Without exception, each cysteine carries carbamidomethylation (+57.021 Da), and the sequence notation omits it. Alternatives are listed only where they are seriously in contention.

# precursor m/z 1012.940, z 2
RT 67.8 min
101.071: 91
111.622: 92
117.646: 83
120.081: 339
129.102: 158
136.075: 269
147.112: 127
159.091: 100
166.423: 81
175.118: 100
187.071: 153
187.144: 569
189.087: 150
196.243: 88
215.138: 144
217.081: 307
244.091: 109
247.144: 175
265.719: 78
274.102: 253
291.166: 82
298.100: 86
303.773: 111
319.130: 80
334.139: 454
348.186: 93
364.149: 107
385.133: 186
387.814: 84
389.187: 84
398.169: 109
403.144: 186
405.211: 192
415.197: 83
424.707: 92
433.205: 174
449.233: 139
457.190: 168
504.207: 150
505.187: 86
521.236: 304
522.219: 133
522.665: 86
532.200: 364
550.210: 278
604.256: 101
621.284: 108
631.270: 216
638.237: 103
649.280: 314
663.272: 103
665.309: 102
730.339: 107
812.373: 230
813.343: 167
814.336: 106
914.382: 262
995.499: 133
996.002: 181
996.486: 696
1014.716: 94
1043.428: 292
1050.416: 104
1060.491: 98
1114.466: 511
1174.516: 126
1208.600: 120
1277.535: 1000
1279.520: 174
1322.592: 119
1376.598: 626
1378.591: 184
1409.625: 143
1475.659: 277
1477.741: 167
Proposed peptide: SEGEFVVYAETYENEMK
Confidence: high
Calculated monoisotopic mass: 2023.8721 Da
Cleavages seen: 12 of 16
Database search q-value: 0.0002
Precursor neutral mass: 2023.865 Da
Stretches of unproven order: S1-E2, Y12-E13, N14-M16
Annotation:
m/z 120.081: immonium F
m/z 129.102: y1-H2O
m/z 136.075: immonium Y
m/z 147.112: y1
m/z 187.071: internal EG
m/z 189.087: a2
m/z 217.081: b2
m/z 244.091: internal EN
m/z 247.144: internal FV
m/z 274.102: b3
m/z 334.139: internal GEF
m/z 364.149: internal YAE
m/z 385.133: b4-H2O
m/z 389.187: y3-H2O
m/z 403.144: b4
m/z 433.205: internal GEFV
m/z 504.207: y4-NH3
m/z 521.236: y4
m/z 522.219: y8++
m/z 532.200: b5-H2O
m/z 550.210: b5
m/z 621.284: a6
m/z 631.270: b6-H2O
m/z 649.280: b6
m/z 730.339: b7-H2O
m/z 813.343: y6
m/z 914.382: y7
m/z 1043.428: y8
m/z 1114.466: y9
m/z 1277.535: y10
m/z 1376.598: y11
m/z 1475.659: y12

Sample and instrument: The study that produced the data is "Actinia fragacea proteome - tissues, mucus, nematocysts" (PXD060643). The sample originates from Actinia fragacea. Sample conditions: material: nematocysts; extract: SDT buffer protein extract, trypsin digest. Protease used: trypsin. The instrument used was Q Exactive HF.